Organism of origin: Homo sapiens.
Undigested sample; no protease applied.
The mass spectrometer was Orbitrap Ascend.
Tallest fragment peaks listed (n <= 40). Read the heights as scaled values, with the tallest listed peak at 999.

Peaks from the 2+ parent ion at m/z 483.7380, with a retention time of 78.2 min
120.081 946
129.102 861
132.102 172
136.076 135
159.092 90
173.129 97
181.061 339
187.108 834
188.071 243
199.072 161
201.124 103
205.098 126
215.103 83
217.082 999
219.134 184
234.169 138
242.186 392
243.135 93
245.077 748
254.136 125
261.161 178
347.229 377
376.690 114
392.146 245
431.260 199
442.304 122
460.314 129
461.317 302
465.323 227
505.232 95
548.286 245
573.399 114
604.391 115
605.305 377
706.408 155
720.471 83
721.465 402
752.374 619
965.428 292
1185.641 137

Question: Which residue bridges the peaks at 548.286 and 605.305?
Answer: With a residue mass of 57.021, glycine (G) matches the gap of 57.019.

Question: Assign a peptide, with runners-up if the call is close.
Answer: DVFGGASKW
Estimated probability: 0.99

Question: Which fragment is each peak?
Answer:
Imm-F: 120.081
Imm-W: 159.092
a2: 187.108
y1: 205.098
b2: 215.103
y7 2+: 376.690
y5: 548.286
y6: 605.305
y7: 752.374